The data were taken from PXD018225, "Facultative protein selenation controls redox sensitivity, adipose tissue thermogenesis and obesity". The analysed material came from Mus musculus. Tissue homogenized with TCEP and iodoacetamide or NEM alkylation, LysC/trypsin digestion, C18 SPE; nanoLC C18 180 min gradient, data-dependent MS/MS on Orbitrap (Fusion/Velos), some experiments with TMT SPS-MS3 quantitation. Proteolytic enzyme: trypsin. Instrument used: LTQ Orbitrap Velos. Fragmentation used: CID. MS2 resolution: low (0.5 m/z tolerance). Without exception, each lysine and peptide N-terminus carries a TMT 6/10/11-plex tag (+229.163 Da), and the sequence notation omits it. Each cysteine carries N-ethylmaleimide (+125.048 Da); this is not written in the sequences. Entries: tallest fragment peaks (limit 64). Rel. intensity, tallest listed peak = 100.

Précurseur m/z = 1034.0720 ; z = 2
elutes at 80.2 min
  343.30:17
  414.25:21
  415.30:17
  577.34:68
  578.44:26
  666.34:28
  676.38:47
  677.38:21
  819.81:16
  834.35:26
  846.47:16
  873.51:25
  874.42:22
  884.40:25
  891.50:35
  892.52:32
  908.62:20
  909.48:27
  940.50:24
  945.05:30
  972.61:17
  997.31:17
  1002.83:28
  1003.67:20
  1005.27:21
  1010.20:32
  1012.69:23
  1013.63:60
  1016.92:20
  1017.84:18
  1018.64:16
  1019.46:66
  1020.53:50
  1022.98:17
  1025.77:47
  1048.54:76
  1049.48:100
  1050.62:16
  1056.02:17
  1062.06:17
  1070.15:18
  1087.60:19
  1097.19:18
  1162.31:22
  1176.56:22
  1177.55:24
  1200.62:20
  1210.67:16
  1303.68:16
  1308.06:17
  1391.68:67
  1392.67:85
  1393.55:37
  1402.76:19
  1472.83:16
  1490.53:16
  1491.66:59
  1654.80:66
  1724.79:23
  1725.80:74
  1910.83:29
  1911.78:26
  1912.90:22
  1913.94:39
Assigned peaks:
666.34  y(6)
1048.54  y(9)
1176.56  y(10)
1391.68  y(12)
1724.79  y(15)
343.30  b(1)
414.25  b(2)
577.34  b(3)
676.38  b(4)
891.50  b(6)
1019.46  b(7)
1472.83  y(13)-H2O
873.51  b(6)-H2O
578.44  b(3) isotope
677.38  b(4) isotope
1020.53  b(7) isotope
Hits:
1. IAYVSQQPWVFSGTVR - 0.90
Modifications: only the fixed ones
Elemental formula: C94[13C]4H148N23[15N]O25
Precursor error: +6.9 ppm
Source protein: ATP-binding cassette sub-family C member 4 (Abcc4, E9Q236)
Residues: 475-490